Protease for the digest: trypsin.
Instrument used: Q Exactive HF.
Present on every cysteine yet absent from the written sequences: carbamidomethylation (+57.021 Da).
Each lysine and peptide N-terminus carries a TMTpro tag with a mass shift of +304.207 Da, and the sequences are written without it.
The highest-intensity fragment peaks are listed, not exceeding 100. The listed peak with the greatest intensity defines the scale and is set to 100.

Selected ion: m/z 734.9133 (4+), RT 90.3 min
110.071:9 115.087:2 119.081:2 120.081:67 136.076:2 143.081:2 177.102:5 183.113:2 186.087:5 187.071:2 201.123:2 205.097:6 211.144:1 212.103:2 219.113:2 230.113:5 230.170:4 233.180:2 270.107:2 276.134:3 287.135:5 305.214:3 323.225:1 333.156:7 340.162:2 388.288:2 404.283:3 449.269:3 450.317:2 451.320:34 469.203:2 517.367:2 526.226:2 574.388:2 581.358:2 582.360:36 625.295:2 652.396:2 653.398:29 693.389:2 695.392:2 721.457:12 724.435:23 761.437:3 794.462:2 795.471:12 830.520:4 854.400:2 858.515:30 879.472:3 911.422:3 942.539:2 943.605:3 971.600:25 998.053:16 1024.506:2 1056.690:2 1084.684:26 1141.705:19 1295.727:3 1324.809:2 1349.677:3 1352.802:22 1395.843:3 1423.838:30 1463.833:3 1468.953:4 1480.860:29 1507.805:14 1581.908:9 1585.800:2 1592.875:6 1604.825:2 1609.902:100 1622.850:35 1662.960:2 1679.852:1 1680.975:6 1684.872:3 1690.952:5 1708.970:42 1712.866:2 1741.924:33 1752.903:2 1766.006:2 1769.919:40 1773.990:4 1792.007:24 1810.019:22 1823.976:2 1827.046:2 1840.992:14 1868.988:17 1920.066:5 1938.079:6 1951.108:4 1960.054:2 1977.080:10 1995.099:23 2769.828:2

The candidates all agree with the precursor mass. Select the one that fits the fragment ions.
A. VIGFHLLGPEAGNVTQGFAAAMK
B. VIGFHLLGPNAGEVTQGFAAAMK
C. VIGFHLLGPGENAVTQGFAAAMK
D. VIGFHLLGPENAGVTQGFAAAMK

Choose B, VIGFHLLGPNAGEVTQGFAAAMK. Compare the matched b and y ions: 20 for A, 23 for B, 20 for C and 20 for D.

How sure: 99%
Ion assignments:
| m/z | ion |
|---|---|
| 1609.902 | b13 |
| 120.081 | Imm-F |
| 1708.970 | b14 |
| 582.360 | y2 |
| 451.320 | y1 |
| 1423.838 | b11 |
| 858.515 | b5 |
| 1480.860 | b12 |
| 653.398 | y3 |
| 1084.684 | b7 |
| 971.600 | b6 |
| 1792.007 | b15-H2O |
| 724.435 | y4 |
| 1995.099 | b17 |
| 1352.802 | b10 |
| 1810.019 | b15 |
| 1141.705 | b8 |
| 998.053 | b17²⁺ |
| 795.471 | y5 |
| 721.457 | b4 |
| 1977.080 | b17-H2O |
| 1581.908 | a13 |
| 110.071 | Imm-H |
| 333.156 | internal QGF |
| 205.097 | internal GF |
| 1938.079 | b16 |
| 1680.975 | a14 |
| 1592.875 | b13-NH3 |
| 1920.066 | b16-H2O |
| 230.113 | internal TQ |
| 186.087 | internal NA |
| 287.135 | internal TQG |
| 177.102 | internal GF-CO |
| 1690.952 | b14-H2O |
| 830.520 | a5 |
| 404.283 | b1 |
| 943.605 | a6 |
| 305.214 | cleaved tag |
| 1463.833 | b12-NH3 |
| 1395.843 | a11 |
| 276.134 | internal GFA |
| 517.367 | b2 |
| 187.071 | internal GE |
| 574.388 | b3 |
| 143.081 | internal AA |
| 942.539 | y6 |
| 115.087 | internal AA-CO |
| 469.203 | internal PNAGE |
| 183.113 | internal VT-H2O |
| 1324.809 | a10 |
| 1056.690 | a7 |
| 212.103 | internal PN |
| 201.123 | internal VT |
| 219.113 | internal FA |
| 340.162 | internal GPNA |